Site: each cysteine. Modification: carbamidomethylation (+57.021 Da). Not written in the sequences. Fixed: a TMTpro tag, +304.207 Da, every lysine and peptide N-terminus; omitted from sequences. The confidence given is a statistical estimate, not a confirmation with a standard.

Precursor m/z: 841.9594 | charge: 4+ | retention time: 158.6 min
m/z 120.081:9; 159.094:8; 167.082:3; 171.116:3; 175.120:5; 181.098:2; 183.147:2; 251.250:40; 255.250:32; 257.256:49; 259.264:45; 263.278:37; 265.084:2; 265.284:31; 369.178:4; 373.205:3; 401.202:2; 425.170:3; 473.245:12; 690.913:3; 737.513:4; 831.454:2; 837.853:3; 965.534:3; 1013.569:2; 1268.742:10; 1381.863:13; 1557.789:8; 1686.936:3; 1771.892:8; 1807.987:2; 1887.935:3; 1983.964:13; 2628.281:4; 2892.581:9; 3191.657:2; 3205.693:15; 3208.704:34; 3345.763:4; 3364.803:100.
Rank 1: KPTTTMIPDVDCLLWAIGRDPNSR
Confidence: 90%
Lower-ranked matches: -
Modifications: only the fixed ones | Calculated monoisotopic mass: 3363.7928 Da | Precursor error: +4.6 ppm | Matched intensity: 37% | Bond coverage: 8 of 23 | Precursor neutral mass: 3363.808 Da
Interpreted peaks: y(1) (175.120) | y(4) (473.245) | y(7)²⁺ (401.202) | y(13) (1557.789) | y(15) (1771.892) | y(17) (1983.964) | y(23) (2628.281) | b(1) (737.513) | b(6) (1268.742) | b(7) (1381.863) | b(11) (1807.987) | b(20) (2892.581) | precursor (3364.803) | imm W (159.094)

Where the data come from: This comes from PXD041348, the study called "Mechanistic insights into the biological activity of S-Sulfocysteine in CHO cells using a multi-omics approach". Organism(s): Cricetulus griseus. The sample: run type: fraction series; strain: CHO-K1 GS; material: cells; extract: tryptic peptides, high pH reversed-phase fraction; fraction: fraction 4. Enzyme used for proteolysis: trypsin. Acquisition instrument: timsTOF Pro.